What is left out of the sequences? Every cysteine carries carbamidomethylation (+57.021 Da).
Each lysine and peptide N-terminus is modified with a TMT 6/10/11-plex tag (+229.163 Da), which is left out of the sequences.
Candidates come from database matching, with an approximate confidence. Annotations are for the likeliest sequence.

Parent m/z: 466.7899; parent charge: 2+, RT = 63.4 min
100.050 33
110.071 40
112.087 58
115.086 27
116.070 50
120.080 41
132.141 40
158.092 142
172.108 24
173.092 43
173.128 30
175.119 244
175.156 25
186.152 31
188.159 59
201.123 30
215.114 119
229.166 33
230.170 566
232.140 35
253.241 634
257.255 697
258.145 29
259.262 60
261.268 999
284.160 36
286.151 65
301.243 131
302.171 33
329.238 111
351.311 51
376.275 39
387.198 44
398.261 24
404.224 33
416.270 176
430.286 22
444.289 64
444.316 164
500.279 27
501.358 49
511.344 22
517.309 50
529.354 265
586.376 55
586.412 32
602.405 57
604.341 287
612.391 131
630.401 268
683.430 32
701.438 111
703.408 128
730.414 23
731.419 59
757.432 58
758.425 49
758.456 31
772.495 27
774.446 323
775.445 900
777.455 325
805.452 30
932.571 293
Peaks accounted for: 175.119: y1 +R | 232.140: y2 +G | 404.224: y4 +TA | 517.309: y5 +L | 604.341: y6 +S | 329.238: b1 +V | 416.270: b2 +S | 529.354: b3 +L | 630.401: b4 +T | 701.438: b5 +A | 758.456: b6 +G | 158.092: y1-NH3 | 215.114: y2-NH3 | 286.151: y3-NH3 | 387.198: y4-NH3 | 500.279: y5-NH3 | 398.261: b2-H2O | 511.344: b3-H2O | 612.391: b4-H2O | 683.430: b5-H2O | 301.243: a1 | 501.358: a3 | 602.405: a4 | 932.571: prec | 284.160: int(SLT-H2O) | 302.171: int(SLT) | 112.087: immonium R-NH3 | 230.170: intact tag
Best candidate: VSLTAGR 99%
Calculated monoisotopic mass: 931.5654 Da
Precursor error: -0.1 ppm
Matched intensity: 39%
Cleavages seen: 6 of 6
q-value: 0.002
Protein's organism: Mytilus galloprovincialis

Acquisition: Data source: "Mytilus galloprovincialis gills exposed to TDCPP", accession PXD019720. Species of origin: Mytilus galloprovincialis. Sample details: run type: fraction series; material: gills; mixed conditions: control, solvent control (acetone) and TDCPP 10 µg/L at 7 and 28 days; extract: high pH reversed-phase peptide fraction; fraction: fraction 6. Protein digestion was performed with trypsin. Instrument = LTQ Orbitrap Elite.